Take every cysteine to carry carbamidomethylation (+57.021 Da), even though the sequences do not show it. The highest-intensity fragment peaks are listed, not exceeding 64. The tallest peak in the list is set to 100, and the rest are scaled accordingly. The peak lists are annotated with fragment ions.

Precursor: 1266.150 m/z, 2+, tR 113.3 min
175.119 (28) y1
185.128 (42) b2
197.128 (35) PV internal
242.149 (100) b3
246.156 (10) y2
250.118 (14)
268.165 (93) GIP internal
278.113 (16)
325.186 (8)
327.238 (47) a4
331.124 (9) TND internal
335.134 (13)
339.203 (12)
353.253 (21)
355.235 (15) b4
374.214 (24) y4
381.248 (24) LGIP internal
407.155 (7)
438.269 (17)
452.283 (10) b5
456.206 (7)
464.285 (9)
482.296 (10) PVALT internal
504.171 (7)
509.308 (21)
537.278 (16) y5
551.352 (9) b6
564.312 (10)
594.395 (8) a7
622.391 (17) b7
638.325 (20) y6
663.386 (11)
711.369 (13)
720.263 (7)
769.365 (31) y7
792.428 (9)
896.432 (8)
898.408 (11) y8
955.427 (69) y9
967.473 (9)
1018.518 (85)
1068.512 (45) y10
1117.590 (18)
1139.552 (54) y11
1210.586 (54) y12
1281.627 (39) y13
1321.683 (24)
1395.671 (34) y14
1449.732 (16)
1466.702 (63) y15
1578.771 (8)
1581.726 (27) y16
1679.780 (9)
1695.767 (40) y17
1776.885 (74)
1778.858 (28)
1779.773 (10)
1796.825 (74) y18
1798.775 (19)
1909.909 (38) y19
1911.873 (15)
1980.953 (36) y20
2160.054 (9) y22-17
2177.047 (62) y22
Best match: ALGIPVALTNDANAAALGEMTYGAAR
Probability correct: 99%
Modifications: none | Formula: C109H179N31O36S | Theoretical neutral mass: 2530.2850 Da | Share of listed intensity explained: 70% | Bond coverage: 23 of 25 | Residues the ladder does not order: A1-L2, G23-A24

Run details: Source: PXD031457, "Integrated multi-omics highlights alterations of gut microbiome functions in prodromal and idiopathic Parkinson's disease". Sample conditions: organism: human gut metagenome; material: feces. The protease here was trypsin. The data come from Q Exactive HF.